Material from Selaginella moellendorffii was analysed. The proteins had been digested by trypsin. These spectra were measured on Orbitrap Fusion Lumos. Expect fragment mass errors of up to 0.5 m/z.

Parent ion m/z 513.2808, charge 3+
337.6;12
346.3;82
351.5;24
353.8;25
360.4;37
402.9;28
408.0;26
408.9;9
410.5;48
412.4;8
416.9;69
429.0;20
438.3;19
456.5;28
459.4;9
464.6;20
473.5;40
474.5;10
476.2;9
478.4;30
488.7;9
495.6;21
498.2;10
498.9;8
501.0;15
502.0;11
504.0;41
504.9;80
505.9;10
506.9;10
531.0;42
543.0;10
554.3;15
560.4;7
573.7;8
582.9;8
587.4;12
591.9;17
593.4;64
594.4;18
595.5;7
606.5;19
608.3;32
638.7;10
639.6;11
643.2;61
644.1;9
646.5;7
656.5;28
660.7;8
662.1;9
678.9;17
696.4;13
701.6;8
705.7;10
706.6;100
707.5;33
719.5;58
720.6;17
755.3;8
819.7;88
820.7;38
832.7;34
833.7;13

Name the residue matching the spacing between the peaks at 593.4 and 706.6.
The difference is 113.2, which corresponds to leucine or isoleucine (L/I), residue mass 113.1.

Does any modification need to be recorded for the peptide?
Negative.

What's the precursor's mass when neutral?
Neutral mass: 1536.821 Da; formula: (m/z − 1.00728) × 3.

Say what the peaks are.
353.8 y6(2+), 360.4 b6(2+), 410.5 y7(2+), 416.9 b7(2+), 464.6 b8-H2O(2+) or y12(3+), 473.5 b8(2+), 478.4 y4, 531.0 b9(2+), 593.4 y5, 594.4 y5 isotope, 606.5 b5, 638.7 y11(2+), 696.4 y12(2+) or b12(2+), 701.6 b6-H2O, 706.6 y6, 707.5 y6 isotope, 719.5 b6, 720.6 b6 isotope, 819.7 y7, 820.7 y7 isotope, 832.7 b7, 833.7 b7 isotope

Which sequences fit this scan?
#1 FDKNTLLLDPYAK, 99%